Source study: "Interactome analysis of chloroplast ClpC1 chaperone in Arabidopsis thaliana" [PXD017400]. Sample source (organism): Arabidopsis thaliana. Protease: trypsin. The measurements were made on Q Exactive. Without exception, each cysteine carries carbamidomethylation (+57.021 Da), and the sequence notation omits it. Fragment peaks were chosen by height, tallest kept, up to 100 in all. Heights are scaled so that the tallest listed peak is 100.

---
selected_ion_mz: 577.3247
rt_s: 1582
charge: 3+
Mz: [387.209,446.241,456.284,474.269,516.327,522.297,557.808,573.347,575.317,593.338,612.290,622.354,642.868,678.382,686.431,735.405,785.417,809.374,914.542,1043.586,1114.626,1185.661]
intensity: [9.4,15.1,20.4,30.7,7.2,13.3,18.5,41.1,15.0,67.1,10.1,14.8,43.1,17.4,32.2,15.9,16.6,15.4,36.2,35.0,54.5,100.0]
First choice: LFNAVAAEDLIVKGNR 0.99
Mods: none
Monoisotopic mass: 1728.9523 Da
Share of listed intensity explained: 75%
Cleavages seen: 9 of 15
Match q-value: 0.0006
Protein's organism: Arabidopsis thaliana
Precursor neutral mass: 1728.952 Da
Stretches of unproven order: L1-F2, D9-L10, V12-R16
Fragment ions:
b4	446.241
y9^2	522.297
y5	573.347
y11^2	593.338
y12^2	642.868
y13^2	678.382
y6	686.431
y14^2	735.405
y8	914.542
y9	1043.586
y10	1114.626
y11	1185.661